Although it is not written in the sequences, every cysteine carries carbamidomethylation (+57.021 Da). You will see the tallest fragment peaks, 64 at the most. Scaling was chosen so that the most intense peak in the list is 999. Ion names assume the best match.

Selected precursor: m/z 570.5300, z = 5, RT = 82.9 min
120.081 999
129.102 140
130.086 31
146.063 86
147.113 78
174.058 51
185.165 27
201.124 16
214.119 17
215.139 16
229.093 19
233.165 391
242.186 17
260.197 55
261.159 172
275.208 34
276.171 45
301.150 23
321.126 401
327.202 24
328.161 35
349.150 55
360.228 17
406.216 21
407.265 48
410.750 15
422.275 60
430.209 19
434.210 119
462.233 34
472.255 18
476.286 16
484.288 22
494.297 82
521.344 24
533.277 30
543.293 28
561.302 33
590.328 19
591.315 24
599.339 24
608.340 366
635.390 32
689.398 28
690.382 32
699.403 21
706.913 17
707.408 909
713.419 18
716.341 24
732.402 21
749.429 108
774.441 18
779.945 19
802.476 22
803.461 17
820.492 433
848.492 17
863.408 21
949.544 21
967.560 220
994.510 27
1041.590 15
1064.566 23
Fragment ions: {"y1 +K": 147.113, "y2 +K": 275.208, "y3 +F": 422.275, "y4 +V": 521.344, "y5 +N": 635.390, "y6 +N": 749.429, "y7 +V": 848.492, "y8 +T": 949.544, "y9 +D": 1064.566, "y13^2+": 774.441, "b2 +FL": 261.159, "b14^2+": 779.945, "y1-H2O": 129.102, "y1-NH3": 130.086, "y6-NH3": 732.402, "b4-H2O": 472.255, "b13-NH3^2+": 706.913, "b19-H2O^2+": 1041.590, "a2": 233.165, "internal VNN": 328.161, "imm. F": 120.081}
Likeliest peptide: FLQTIKDIASAIKELLDTVNNVFKK
ID confidence: secure
Formula: C131H218N32O38 | Monoisotopic mass: 2847.6110 Da | Precursor error: +0.9 ppm | Matched intensity: 39% | Protein match: Programmed cell death protein 10 (PDCD10, Q9BUL8) | Residues: 127-151 | Protein's organism: Homo sapiens

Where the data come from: The analysed material came from Homo sapiens. Conditions of this sample: clinical group: histologically normal; time: adult; material: B cells; extract: SDS-PAGE gel protein fractionation; method: gel fractionation, LTQ Orbitrap Elite; fraction: 19. The proteins were cleaved with trypsin. Fragmentation technique: HCD.